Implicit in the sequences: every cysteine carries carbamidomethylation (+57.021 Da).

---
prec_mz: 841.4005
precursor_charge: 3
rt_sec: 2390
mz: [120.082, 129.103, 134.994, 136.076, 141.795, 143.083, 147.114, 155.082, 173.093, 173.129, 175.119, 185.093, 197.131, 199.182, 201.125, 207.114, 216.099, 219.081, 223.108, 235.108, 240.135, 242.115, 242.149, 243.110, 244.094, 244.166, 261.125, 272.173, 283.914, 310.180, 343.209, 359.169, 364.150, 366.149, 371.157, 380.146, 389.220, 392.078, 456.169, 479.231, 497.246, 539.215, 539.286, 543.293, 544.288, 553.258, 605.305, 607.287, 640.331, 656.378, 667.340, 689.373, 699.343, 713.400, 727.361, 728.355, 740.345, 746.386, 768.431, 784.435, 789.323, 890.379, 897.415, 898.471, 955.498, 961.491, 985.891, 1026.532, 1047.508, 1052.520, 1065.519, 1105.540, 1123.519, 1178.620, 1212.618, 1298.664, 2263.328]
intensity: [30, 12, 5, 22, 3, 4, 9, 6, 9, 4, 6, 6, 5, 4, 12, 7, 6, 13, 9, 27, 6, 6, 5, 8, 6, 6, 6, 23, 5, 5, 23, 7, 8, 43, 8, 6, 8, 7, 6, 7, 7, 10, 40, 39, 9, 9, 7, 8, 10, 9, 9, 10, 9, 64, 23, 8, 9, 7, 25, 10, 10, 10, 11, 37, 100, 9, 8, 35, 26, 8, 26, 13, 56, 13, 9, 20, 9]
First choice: SMFLQMGTTAGPSGEAGGGAGLAEAPR picked at isotope +1
Probability correct: 0.90
Modified residues: none
Elemental formula: C105H169N31O37S2
Calculated monoisotopic mass: 2520.1737 Da
Explained intensity: 48%
Protein match: Neurabin-2 (PPP1R9B, Q96SB3)
Position in protein: 59-85
Protein's organism: Homo sapiens
Measured neutral mass: 2521.180 Da (M+1 peak)
Labelled peaks:
| m/z | ion |
|---|---|
| 955.498 | y11 |
| 713.400 | y7 |
| 366.149 | b3 |
| 543.293 | y5 |
| 898.471 | y10 |
| 1026.532 | y12 |
| 120.082 | Imm-F |
| 272.173 | y2 |
| 343.209 | y3 |
| 727.361 | y17(2+) |
| 219.081 | b2 |
| 784.435 | y8 |
| 656.378 | y6 |
| 1212.618 | y14 |
| 173.093 | internal TA |
| 371.157 | internal PSGE |
| 607.287 | b5 |
| 243.110 | internal AGGG |
| 389.220 | internal FLQ |
| 479.231 | b4 |
| 155.082 | internal GP |
| 242.115 | internal GPS |
| 175.119 | y1 |
| 185.093 | internal PS |
| 242.149 | internal LQ |

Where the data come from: Sample organism: Homo sapiens. Proteins were subjected to digestion with trypsin. Note that fragmentation was by HCD.